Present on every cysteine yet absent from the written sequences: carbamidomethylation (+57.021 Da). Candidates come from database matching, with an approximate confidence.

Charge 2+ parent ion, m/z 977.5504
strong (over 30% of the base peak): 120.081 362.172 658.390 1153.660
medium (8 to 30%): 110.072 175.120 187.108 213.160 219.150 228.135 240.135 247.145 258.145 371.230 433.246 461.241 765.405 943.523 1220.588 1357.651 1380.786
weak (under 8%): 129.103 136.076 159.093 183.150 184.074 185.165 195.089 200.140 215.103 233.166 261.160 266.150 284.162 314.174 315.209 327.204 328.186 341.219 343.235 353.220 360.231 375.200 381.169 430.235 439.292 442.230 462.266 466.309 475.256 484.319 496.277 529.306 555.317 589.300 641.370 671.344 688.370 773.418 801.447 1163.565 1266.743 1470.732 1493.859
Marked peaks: y1 175.120 | y4 462.266 | y6 658.390 | y7 773.418 | y9 943.523 | y11 1153.660 | y12 1266.743 | y13 1380.786 | y14 1493.859 | b2 247.145 | b3 362.172 | b4 461.241 | b6 688.370 | b7 801.447 | b6-NH3 671.344 | a2 219.150 | a4 433.246 | int(VI-CO) 185.165 | int(VS) 187.108 | int(IN-CO) 200.140 | int(VI) 213.160 | int(VD) 215.103 | int(IN) 228.135 | int(PVS-H2O) 266.150 | int(PVS) 284.162 | int(VDV) 314.174 | int(VIN) 327.204 | int(DVI) 328.186 | int(INL) 341.219 | int(DVIN) 442.230 | int(PIGID) 496.277 | Imm-F 120.081
Assignment: FVDVINLPIGIDPVSLSR
Confidence: 99%
Other possibilities: none found
Modifications: none; Chemical formula: C90H148N22O26; Error: -3.7 ppm; Matched intensity: 67%; Bond coverage: 11 of 17; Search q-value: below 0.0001

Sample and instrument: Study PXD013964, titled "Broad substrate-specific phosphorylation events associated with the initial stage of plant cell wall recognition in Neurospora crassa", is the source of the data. The sample originates from Neurospora crassa. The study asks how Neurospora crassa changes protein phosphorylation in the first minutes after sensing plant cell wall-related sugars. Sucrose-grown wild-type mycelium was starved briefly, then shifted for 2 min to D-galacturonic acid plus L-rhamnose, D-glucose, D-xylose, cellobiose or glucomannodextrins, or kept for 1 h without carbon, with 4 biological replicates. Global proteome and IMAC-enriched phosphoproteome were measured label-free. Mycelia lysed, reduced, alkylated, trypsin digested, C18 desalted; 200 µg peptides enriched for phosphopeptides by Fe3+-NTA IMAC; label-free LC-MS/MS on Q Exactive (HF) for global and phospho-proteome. Experimental condition: strain: FGSC 2489; genotype: wild type; medium: Vogel's salts, pre-grown on 2% sucrose; treatment: cellobiose; dose: 0.5%; time: 2 minute. Cleavage enzyme: trypsin.